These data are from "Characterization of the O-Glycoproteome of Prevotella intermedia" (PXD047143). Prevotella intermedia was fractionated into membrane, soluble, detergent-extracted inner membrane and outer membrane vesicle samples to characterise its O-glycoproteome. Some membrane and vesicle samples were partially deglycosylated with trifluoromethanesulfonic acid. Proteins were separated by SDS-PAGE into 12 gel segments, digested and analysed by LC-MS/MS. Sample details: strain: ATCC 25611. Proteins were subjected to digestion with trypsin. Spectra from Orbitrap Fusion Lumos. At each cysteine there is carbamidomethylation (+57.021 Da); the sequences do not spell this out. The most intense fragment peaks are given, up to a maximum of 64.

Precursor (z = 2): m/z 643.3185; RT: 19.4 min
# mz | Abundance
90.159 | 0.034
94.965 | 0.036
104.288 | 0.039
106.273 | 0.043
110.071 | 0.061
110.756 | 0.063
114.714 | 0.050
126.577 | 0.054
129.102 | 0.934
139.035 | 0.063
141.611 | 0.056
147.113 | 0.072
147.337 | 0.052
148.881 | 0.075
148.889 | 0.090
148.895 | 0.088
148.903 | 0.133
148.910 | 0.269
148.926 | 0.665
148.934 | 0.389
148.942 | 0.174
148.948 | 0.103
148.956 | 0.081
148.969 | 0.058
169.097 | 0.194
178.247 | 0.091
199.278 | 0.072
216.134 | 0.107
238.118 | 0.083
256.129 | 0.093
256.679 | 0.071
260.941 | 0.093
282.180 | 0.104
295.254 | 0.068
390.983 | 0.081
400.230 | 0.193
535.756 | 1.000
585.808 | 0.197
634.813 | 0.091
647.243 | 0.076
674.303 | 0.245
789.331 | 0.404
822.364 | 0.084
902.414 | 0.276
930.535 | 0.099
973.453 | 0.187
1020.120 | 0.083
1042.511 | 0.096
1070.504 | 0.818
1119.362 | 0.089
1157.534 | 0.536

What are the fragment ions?
169.097,internal PA
216.134,b2
238.118,internal SPA-H2O
256.129,internal SPA
282.180,internal PAL
400.230,y3
535.756,y9^2+
674.303,y5
789.331,y6
902.414,y7
973.453,y8
1070.504,y9
1157.534,y10

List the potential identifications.
1. KSPALDNCPQR - confident, 99%

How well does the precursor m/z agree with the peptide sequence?
From the calculated m/z, 643.3195, an error of -1.6 ppm follows.

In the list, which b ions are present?
b2.

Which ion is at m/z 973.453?
m/z 973.453 is identified as y8, representing the last 8 residues (ALDNCPQR), charge 1+.